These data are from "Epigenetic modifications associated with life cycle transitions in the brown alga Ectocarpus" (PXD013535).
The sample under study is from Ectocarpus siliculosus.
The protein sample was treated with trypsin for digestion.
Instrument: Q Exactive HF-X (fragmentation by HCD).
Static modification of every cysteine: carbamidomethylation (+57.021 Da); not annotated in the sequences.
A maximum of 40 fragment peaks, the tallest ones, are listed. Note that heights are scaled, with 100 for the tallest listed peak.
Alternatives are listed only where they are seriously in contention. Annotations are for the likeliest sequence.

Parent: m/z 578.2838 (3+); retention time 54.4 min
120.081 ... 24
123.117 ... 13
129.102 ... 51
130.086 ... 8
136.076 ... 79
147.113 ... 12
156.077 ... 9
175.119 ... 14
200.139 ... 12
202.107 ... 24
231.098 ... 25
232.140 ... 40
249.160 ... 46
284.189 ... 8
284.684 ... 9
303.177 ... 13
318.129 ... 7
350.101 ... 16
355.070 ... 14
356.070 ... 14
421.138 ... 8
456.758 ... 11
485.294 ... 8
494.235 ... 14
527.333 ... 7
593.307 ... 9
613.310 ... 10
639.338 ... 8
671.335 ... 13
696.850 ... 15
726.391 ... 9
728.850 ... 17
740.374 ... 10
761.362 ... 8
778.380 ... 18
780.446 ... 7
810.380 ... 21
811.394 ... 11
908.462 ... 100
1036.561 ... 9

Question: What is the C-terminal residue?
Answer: Arginine (R).

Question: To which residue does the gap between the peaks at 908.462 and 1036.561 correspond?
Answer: The gap amounts to 128.099; the matching residue is lysine (K) at residue mass 128.095.

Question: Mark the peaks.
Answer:
  175.119 y1
  232.140 y2
  494.235 y4
  593.307 y5
  740.374 y6
  908.462 y8
  1036.561 y9
  671.335 y12++
  728.850 y13++
  810.380 y14++
  639.338 y12-CH4SO++
  696.850 y13-CH4SO++
  778.380 y14-CH4SO++
  249.160 a2
  200.139 internal-AK
  350.101 internal-DSM[+15.9949]
  421.138 internal-DSM[+15.9949]A
  120.081 imm(F)
  136.076 imm(Y)

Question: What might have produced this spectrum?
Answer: {"IYDSM[+15.9949]AKPAFVFDGR": 0.99}

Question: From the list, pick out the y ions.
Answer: y1, y2, y4, y5, y6, y8, y9, y12, y13 and y14.

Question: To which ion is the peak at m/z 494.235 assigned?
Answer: At m/z 494.235: y4, corresponding to the last 4 residues (FDGR), charge 1+.

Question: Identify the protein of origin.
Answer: UDP-glucose 6-dehydrogenase (UGD, D7FGR7), residues 421 to 435.